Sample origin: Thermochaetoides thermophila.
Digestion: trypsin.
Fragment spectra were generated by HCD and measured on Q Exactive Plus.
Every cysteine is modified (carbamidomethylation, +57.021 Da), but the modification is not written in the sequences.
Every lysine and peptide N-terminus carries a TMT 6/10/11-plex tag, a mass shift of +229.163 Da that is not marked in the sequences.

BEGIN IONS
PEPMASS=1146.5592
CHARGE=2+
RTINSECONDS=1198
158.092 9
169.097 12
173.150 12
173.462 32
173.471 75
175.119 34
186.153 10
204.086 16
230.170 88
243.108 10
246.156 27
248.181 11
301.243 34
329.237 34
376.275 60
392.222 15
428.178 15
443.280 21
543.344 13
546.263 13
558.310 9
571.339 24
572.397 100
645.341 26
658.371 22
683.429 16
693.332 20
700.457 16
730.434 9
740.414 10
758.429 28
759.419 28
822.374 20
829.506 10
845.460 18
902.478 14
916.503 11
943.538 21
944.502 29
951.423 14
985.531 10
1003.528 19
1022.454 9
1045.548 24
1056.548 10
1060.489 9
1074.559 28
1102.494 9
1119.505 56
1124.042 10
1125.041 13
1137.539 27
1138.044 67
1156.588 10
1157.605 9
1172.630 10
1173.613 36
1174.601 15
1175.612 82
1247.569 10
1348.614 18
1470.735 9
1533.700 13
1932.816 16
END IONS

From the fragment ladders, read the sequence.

The precursor at m/z 1146.5592 with charge 2+ has a neutral mass of 2291.104 Da.

The y-ion series, read from the C-terminus, with a start of 19.018 (water plus a proton):
y1 175.119: +156.101 = R
y2 246.156: +71.037 = A
y? 546.263: +300.107 = a gap, perhaps H + Y, or N + W
y? 693.332: +147.069 = F
y? 822.374: +129.042 = E
y? 951.423: +129.049 = E
y? 1022.454: +71.031 = A
y? 1119.505: +97.051 = P
y? 1247.569: +128.064 = Q
y? 1348.614: +101.045 = T
y? 1533.700: +185.086 = a gap, perhaps A + N, or G + Q
Gap between the last y ion and the whole peptide (MH+): 758.41 = a gap (residues unknown)

b ions, from the N-terminus, starting at a proton (1.007):
b1 329.237: +328.230 = V with the terminal +229.16
b2 443.280: +114.043 = N
b3 571.339: +128.059 = Q
b4 658.371: +87.032 = S
b5 759.419: +101.048 = T
b7 944.502: +185.083 = a gap, perhaps A + N, or G + Q
b8 1045.548: +101.046 = T
b9 1173.613: +128.065 = Q
b? 1470.735: +297.122 = a gap (residues unknown)

The steps fix VNQST<185.083>TQPAEEF<300.107>AR, where a mass stands for residues that they leave open.

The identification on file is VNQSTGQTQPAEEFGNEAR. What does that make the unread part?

GQ accounts for the 185.083 gap (calc. 185.080).
GNE accounts for the 300.107 gap (calc. 300.107).
The whole peptide comes to 2291.098 Da, against 2291.104 measured.

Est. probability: 0.99
Peak labels:
tag ion 230.170
p-NH3++ 1138.044
y10+ 1119.505
b9+ 1173.613
b1+ 329.237
y1+ 175.119
a1+ 301.243
b7+ 944.502
b5+ 759.419
p-H2O++ 1137.539
y2+ 246.156
b8+ 1045.548
b3+ 571.339
b4+ 658.371
b2+ 443.280
y6+ 693.332
y7+ 822.374
y12+ 1348.614
y8+ 951.423
y5+ 546.263
a3+ 543.344
y14+ 1533.700
internal PA 169.097
a7+ 916.503
internal NQ 243.108
y11+ 1247.569
b9-NH3+ 1156.588
b12+ 1470.735
y9+ 1022.454
y1-NH3+ 158.092